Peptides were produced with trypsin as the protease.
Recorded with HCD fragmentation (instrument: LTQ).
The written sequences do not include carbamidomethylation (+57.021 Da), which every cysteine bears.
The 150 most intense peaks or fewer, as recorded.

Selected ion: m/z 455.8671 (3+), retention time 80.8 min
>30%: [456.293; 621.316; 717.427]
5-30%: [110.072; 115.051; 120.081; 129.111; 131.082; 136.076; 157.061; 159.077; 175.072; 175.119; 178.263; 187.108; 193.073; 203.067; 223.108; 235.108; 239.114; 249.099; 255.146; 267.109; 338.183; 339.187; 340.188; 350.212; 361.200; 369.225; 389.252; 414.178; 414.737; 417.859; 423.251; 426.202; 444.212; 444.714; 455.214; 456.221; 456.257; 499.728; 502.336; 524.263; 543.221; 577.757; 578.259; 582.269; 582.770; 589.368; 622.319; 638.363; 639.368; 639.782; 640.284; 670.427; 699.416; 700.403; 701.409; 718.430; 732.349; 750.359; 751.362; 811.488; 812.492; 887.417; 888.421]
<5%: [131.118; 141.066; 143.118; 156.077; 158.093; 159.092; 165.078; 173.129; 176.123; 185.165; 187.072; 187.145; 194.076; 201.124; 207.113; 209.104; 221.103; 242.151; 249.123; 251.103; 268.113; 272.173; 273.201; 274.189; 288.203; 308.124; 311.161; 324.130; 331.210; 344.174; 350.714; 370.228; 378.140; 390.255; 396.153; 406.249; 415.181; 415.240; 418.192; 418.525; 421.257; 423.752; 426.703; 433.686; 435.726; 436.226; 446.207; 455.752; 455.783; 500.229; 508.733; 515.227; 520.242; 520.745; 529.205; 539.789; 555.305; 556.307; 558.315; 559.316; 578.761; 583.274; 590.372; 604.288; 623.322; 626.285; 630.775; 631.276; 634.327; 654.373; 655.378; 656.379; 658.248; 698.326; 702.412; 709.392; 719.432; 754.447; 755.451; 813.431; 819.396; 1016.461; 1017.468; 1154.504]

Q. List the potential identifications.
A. SDFEHEPYWR
P(correct): 99%

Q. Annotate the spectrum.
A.
mz,ion
175.12,y1
361.20,y2
524.26,y3
621.32,y4
311.16,y4++
750.36,y5
887.42,y6
444.21,y6++
1016.46,y7
508.73,y7++
582.27,y8++
639.78,y9++
203.07,b2
158.09,y1-NH3
344.17,y2-NH3
604.29,y4-NH3
732.35,y5-H2O
499.73,y7-H2O++
630.78,y9-H2O++
175.07,a2
378.14,int. EHE-H2O
396.15,int. EHE
414.18,int. FEH
529.21,int. DFEH
543.22,int. FEHE
110.07,imm. H
120.08,imm. F
136.08,imm. Y
159.09,imm. W
176.12,y1 isotope
415.18,int. FEH isotope
444.71,y6++ isotope
500.23,y7-H2O++ isotope
582.77,y8++ isotope
583.27,y8++ 2nd isotope
622.32,y4 isotope
623.32,y4 2nd isotope
631.28,y9-H2O++ isotope
640.28,y9++ isotope
751.36,y5 isotope
888.42,y6 isotope
1017.47,y7 isotope

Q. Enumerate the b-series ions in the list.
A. b2.

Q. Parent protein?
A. Glucose-1-phosphate adenylyltransferase (glgC, Q2K486), residues 259 to 268.